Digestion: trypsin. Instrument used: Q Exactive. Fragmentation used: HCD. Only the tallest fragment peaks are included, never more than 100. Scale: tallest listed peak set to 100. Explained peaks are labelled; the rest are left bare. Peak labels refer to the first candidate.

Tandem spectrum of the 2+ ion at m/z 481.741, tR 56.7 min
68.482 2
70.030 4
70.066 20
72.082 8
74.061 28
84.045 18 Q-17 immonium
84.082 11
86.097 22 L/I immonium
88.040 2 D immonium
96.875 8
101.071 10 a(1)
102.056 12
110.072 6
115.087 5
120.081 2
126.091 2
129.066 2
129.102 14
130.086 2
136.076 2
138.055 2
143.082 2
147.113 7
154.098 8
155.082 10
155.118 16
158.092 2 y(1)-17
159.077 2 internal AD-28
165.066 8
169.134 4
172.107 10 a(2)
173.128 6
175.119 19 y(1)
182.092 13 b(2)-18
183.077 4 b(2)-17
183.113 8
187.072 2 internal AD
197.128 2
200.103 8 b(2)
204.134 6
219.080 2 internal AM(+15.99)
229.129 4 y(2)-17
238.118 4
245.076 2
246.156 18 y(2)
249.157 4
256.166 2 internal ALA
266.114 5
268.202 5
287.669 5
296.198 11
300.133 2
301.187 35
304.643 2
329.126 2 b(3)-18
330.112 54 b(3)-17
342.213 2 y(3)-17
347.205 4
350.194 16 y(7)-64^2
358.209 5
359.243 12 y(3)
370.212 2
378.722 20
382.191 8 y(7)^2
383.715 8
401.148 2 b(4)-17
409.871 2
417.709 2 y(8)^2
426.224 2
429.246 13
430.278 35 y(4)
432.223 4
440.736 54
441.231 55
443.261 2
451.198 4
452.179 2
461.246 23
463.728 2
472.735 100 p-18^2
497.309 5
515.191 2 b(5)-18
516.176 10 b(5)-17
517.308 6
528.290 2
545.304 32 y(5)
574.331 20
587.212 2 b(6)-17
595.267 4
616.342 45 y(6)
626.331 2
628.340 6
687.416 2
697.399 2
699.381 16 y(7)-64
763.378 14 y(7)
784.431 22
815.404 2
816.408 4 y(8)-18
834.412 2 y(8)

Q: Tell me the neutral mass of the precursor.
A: 961.467 Da [(m/z − 1.00728) × 2].

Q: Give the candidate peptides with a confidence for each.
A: QAM(+15.99)ADALAR, very strong, 99%

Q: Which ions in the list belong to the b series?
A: b2.

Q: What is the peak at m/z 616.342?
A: m/z 616.342 is y(6): the last 6 residues (ADALAR), charge 1+.